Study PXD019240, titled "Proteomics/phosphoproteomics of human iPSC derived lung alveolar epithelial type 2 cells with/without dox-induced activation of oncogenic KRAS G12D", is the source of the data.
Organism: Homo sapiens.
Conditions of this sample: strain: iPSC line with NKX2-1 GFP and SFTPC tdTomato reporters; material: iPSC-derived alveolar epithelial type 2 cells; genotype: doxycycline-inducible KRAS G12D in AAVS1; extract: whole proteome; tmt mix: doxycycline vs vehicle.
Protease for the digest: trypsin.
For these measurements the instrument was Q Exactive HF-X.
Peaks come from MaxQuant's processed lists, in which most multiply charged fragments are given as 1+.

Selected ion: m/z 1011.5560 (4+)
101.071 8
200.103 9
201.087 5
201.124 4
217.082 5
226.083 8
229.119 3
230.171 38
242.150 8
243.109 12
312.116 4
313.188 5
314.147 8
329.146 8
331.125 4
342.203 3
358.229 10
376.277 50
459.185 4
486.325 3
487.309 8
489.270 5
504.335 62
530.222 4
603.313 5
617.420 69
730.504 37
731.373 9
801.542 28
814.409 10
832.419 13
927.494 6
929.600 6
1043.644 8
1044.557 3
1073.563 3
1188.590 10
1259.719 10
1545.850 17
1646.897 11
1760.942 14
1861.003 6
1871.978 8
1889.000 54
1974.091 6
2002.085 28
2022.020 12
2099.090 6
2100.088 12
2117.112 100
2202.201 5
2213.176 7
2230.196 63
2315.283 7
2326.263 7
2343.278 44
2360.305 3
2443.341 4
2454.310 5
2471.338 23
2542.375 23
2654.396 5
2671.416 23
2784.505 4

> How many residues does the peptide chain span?
29 residues in total.

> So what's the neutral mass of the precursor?
4042.195 Da, which is the difference m/z − 1.00728 multiplied by 4.

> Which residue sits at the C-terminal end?
Lysine, symbol K.

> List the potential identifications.
[TMT6plex]-QMNQTLQDK[TMT6plex]TNQIDLLQAEISENQAIIQK[TMT6plex]
Assignment confidence: 0.99

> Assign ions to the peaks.
imm. Q = 101.071, int QA = 200.103, int AE = 201.087, int IS = 201.124, int SE = 217.082, int ID = 229.119, intact tag = 230.171, int LQ = 242.150, int NQ = 243.109, int LQA = 313.188, int NQA = 314.147, int QAE = 329.146, int SEN = 331.125, int IDL = 342.203, b1 = 358.229, y1 = 376.277, int SENQ = 459.185, y2-18 = 486.325, y2-17 = 487.309, b2 = 489.270, y2 = 504.335, b3 = 603.313, y3 = 617.420, y4 = 730.504, b4 = 731.373, y5 = 801.542, b5-18 = 814.409, b5 = 832.419, b6-18 = 927.494, y6 = 929.600, y7 = 1043.644, b7 = 1073.563, b8 = 1188.590, y9 = 1259.719, b9 = 1545.850, b10 = 1646.897, b11 = 1760.942, a12 = 1861.003, b12-17 = 1871.978, b12 = 1889.000, a13 = 1974.091, b13 = 2002.085, b14-18 = 2099.090, b14-17 = 2100.088, b14 = 2117.112, a15 = 2202.201, b15-17 = 2213.176, b15 = 2230.196, a16 = 2315.283, b16-17 = 2326.263, b16 = 2343.278, a17 = 2443.341, b17-17 = 2454.310, b17 = 2471.338, b18 = 2542.375, b19-17 = 2654.396, b19 = 2671.416, b20 = 2784.505

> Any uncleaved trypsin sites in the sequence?
The sequence shows 1: after K9.

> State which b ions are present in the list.
b1, b2, b3, b4, b5, b7, b8, b9, b10, b11, b12, b13, b14, b15, b16, b17, b18, b19 and b20.

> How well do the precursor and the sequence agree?
Since the calculated m/z is 1011.5567, the error works out to -0.7 ppm.